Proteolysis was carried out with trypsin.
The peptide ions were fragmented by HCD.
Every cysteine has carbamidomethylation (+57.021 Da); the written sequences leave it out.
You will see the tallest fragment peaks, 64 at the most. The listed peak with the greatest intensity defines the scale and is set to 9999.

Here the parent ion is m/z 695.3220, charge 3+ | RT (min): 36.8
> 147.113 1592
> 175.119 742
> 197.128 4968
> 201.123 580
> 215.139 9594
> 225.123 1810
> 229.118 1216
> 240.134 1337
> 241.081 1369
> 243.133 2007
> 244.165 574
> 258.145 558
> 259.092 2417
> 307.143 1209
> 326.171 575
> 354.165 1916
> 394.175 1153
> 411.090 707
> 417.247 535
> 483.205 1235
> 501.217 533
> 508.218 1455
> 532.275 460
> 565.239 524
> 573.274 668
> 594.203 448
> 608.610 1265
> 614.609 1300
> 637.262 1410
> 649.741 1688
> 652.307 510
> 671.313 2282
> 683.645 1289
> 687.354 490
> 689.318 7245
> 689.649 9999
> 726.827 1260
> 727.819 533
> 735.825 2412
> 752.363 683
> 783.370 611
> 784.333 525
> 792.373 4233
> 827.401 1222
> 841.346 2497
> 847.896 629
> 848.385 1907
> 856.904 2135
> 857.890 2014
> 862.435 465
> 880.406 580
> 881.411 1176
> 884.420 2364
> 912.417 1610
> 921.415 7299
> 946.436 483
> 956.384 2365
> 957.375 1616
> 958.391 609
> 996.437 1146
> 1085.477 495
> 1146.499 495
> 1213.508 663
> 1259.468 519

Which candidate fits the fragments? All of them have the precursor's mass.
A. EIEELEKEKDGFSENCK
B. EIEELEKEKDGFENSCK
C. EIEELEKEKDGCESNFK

EIEELEKEKDGFENSCK (B).

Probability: 0.99
Peak identities:
| m/z | ion |
|---|---|
| 147.113 | y1+ |
| 215.139 | a2+ |
| 225.123 | b2-H2O+ |
| 240.134 | internal EK-H2O |
| 241.081 | internal EE-H2O |
| 243.133 | b2+ |
| 258.145 | internal EK |
| 259.092 | internal EE |
| 307.143 | y2+ |
| 354.165 | b3-H2O+ |
| 394.175 | y3+ |
| 483.205 | b4-H2O+ |
| 501.217 | b4+ |
| 508.218 | y4+ |
| 614.609 | y15+++ |
| 637.262 | y5+ |
| 652.307 | y16+++ |
| 671.313 | y11++ |
| 689.318 | precursor-H2O+++ |
| 689.649 | precursor-NH3+++ |
| 726.827 | y12-H2O++ |
| 735.825 | y12++ |
| 783.370 | y13-H2O++ |
| 784.333 | y6+ |
| 792.373 | y13++ |
| 841.346 | y7+ |
| 847.896 | y14-H2O++ |
| 848.385 | y14-NH3++ |
| 856.904 | y14++ |
| 880.406 | b15-H2O++ |
| 912.417 | y15-H2O++ |
| 921.415 | y15++ |
| 956.384 | y8+ |
| 1213.508 | y10+ |